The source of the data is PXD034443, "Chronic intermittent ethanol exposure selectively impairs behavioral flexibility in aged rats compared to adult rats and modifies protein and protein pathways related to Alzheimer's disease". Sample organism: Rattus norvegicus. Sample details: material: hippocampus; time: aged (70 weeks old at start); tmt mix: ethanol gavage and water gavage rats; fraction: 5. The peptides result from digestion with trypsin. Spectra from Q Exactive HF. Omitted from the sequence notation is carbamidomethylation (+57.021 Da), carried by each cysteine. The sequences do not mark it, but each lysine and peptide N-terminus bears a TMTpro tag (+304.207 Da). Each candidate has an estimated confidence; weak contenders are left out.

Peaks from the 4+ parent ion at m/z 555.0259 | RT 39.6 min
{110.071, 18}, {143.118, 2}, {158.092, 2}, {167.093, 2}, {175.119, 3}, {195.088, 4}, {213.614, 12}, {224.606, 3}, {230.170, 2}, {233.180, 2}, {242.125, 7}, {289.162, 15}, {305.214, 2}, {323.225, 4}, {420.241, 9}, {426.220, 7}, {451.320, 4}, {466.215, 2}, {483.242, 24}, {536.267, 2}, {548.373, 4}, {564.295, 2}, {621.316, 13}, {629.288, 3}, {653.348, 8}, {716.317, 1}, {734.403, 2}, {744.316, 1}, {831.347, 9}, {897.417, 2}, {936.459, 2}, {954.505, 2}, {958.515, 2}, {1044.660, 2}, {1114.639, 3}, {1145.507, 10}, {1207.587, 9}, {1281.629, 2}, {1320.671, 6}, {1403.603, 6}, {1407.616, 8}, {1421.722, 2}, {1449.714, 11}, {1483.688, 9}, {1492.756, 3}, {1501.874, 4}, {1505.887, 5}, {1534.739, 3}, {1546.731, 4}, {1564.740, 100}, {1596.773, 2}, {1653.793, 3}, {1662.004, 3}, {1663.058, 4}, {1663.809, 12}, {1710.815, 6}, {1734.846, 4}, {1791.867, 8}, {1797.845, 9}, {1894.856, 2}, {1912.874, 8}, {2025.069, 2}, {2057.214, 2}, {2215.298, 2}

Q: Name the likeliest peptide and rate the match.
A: DSGGISDRDLEDVAGHGGR, probability 99%

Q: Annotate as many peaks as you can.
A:
m/z 175.119: y1
m/z 289.162: y3
m/z 426.220: y4
m/z 213.614: y4²⁺
m/z 483.242: y5
m/z 242.125: y5²⁺
m/z 653.348: y7
m/z 897.417: y9
m/z 1281.629: y12
m/z 1483.688: y14
m/z 1596.773: y15
m/z 1653.793: y16
m/z 1710.815: y17
m/z 1797.845: y18
m/z 420.241: b1
m/z 564.295: b3
m/z 621.316: b4
m/z 734.403: b5
m/z 936.459: b7
m/z 1207.587: b9
m/z 1320.671: b10
m/z 1449.714: b11
m/z 1564.740: b12
m/z 1663.809: b13
m/z 1734.846: b14
m/z 1791.867: b15
m/z 158.092: y1-NH3
m/z 1546.731: b12-H2O
m/z 1421.722: a11
m/z 167.093: int GH-CO
m/z 195.088: int GH
m/z 110.071: Imm-H
m/z 305.214: tag ion

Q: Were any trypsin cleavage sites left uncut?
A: Missed cleavage count: 1; located after R8.

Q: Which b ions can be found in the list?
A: b1, b3, b4, b5, b7, b9, b10, b11, b12, b13, b14 and b15.